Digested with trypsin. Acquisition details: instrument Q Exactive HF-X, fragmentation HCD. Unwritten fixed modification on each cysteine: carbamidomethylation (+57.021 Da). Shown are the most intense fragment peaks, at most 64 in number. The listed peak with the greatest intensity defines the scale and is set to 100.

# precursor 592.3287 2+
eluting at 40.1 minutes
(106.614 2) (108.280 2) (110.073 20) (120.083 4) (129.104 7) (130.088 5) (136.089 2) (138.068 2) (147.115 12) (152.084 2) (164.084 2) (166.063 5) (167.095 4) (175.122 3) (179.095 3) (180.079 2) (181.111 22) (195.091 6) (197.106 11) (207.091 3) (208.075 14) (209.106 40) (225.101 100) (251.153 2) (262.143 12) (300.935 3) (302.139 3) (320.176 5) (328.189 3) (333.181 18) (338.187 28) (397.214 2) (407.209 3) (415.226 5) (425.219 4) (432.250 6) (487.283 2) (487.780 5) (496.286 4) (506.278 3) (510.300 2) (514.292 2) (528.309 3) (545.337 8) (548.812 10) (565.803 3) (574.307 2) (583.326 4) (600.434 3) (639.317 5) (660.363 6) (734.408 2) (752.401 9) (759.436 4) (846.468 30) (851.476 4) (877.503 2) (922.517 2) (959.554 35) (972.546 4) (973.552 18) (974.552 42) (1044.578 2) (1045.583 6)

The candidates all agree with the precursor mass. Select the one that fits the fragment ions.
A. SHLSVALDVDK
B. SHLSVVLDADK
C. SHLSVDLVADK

C. b and y ions matched to peaks: 11 for A, 13 for B and 17 for C.

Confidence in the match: very high
Annotation: 225.101 -> b2; 959.554 -> y9; 846.468 -> y8; 338.187 -> b3; 110.073 -> immonium H; 333.181 -> y3; 147.115 -> y1; 262.143 -> y2; 197.106 -> a2; 548.812 -> y10²⁺; 752.401 -> b7; 545.337 -> y5; 129.104 -> y1-H2O; 432.250 -> y4; 660.363 -> y6; 639.317 -> b6; 320.176 -> b3-H2O; 415.226 -> y4-NH3; 130.088 -> y1-NH3; 759.436 -> y7; 583.326 -> parent-H2O²⁺; 425.219 -> b4; 851.476 -> b8; 506.278 -> b5-H2O; 528.309 -> y5-NH3; 207.091 -> b2-H2O; 328.189 -> int(VDL); 302.139 -> int(SVD); 407.209 -> b4-H2O; 251.153 -> int(HL); 922.517 -> b9